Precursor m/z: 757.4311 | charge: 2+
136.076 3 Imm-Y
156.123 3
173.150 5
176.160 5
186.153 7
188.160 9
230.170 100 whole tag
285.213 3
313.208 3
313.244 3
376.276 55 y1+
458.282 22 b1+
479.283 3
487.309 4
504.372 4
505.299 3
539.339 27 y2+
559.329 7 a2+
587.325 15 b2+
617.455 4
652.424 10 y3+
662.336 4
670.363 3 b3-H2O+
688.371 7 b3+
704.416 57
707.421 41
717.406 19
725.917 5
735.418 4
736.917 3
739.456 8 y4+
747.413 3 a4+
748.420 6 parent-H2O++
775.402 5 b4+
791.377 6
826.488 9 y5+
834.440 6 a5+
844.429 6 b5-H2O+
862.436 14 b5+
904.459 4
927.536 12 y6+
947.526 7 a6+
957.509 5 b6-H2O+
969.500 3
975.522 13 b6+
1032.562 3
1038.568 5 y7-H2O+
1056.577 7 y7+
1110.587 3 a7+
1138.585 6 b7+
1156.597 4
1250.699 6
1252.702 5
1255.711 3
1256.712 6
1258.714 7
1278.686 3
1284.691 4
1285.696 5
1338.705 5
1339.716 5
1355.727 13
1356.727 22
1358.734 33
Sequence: [TMT6plex]-K[Succinyl]ETSSLYK[TMT6plex]
ID confidence: 0.90
Other candidates: n/a
Calculated monoisotopic mass: 1512.8441 Da
Mass error: +2.3 ppm
Intensity explained: 53%
Bonds covered: 7 of 7
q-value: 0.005
Neutral mass: 1512.848 Da

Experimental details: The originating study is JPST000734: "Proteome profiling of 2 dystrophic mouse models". Sample species: Mus musculus. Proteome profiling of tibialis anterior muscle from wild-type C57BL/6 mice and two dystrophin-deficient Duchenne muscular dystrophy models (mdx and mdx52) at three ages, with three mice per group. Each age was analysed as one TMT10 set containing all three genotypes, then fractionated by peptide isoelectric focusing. Conditions of this sample: strain: C57BL/6 background; material: tibialis anterior muscle; health: mixed: healthy and Duchenne muscular dystrophy models; time: 16 weeks of age; multiplexed genotypes: wild type, mdx, mdx52 (3 mice each); fraction: IEF fraction 50. Peptides were generated by digestion with trypsin. Mass spectrometer: Q Exactive. Fragmentation method: HCD.